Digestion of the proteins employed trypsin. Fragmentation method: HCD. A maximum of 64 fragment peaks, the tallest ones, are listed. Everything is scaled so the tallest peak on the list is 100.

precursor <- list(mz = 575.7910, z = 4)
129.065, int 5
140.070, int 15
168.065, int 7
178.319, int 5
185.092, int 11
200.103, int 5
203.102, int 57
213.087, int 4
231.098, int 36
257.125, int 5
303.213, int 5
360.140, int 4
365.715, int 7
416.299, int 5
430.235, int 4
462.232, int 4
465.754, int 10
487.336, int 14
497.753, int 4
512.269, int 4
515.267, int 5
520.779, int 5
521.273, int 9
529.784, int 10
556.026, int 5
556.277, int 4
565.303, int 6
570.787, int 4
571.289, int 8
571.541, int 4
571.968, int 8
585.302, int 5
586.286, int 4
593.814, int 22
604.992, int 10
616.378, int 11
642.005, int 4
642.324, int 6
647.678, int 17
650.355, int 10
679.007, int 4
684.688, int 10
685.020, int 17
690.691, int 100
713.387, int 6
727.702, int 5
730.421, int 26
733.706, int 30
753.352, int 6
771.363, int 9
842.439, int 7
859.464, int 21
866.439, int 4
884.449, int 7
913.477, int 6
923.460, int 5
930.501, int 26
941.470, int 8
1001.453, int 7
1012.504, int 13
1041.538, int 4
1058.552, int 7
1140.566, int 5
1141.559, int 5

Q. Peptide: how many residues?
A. It has 20 residues.

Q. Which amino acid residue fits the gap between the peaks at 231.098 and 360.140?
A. Observed difference: 129.042. Matching residue: glutamate (E). Residue mass: 129.043.

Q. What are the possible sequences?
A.
1. TEEQVREELGAQAENEALRK [0.99]

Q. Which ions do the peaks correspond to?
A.
129.065 int(GA)
200.103 int(AQ)
203.102 a2
213.087 b2-H2O
231.098 b2
257.125 int(GAQ)
303.213 y2
360.140 b3
365.715 y6^2
416.299 y3
430.235 y7^2
465.754 y8^2
487.336 y4
520.779 y9-H2O^2
521.273 y9-NH3^2
529.784 y9^2
565.303 y10^2
571.289 precursor-H2O^4
571.541 precursor-NH3^4
571.968 y15^3
585.302 y11-NH3^2
586.286 b10^2
593.814 y11^2
604.992 y16^3
616.378 y5
647.678 y17^3
650.355 y12^2
690.691 y18^3
730.421 y6
733.706 y19^3
842.439 y7-NH3
859.464 y7
913.477 y8-NH3
930.501 y8
1001.453 b8
1041.538 y9-NH3
1058.552 y9